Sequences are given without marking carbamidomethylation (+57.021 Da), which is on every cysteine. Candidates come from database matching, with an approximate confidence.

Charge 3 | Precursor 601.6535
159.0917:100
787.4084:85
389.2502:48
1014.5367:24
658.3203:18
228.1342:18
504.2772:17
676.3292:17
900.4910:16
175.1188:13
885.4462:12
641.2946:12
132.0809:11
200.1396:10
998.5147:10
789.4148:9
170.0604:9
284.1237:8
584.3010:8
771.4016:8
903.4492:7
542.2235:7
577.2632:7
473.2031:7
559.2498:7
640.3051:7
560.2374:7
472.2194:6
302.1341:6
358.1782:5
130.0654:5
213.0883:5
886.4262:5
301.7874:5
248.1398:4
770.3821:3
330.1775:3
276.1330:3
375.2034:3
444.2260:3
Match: QFVDSVINIWPDLTR
Certainty: 99%
Competing matches: none
Chemical formula: C83H127N21O24 | Matched intensity: 87% | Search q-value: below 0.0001 | From protein: Trehalase (SMACR_00220, A0A8S9A3Y8) | Protein positions: 128-142 | Species: Sordaria macrospora | Order taken from the database: Q1-F2, D4-S5, W10-P11, L13-T14
Peak labels: {"immonium W": 159.0917, "y1": 175.1188, "int(IN-28)": 200.1396, "int(PD)": 213.0883, "int(IN)": 228.1342, "a2": 248.1398, "b2": 276.1330, "int(VDS-18)": 284.1237, "int(VDS)": 302.1341, "b3-17": 358.1782, "b3": 375.2034, "y3": 389.2502, "b4-18": 472.2194, "b4-17": 473.2031, "y4": 504.2772, "b5-18": 559.2498, "b5-17": 560.2374, "b5": 577.2632, "y5-17": 584.3010, "b6-18": 658.3203, "b6": 676.3292, "y6-17": 770.3821, "b7-18": 771.4016, "y6": 787.4084, "b7": 789.4148, "b8-18": 885.4462, "b8-17": 886.4262, "y7": 900.4910, "b8": 903.4492, "y8": 1014.5367}

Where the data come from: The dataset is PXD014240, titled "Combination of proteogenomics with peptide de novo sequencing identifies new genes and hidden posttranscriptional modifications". The sample derives from Sordaria macrospora. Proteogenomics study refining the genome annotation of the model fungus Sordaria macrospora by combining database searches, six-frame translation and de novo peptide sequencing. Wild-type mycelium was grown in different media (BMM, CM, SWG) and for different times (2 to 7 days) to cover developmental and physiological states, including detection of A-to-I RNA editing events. Experimental condition: strain: R19027 (wild type); genotype: wild type; genome: PRJNA391581; material: mycelium; time: 7 days; medium: BMM liquid medium; method: trypsin digestion, pH 8. Enzyme used for proteolysis: trypsin.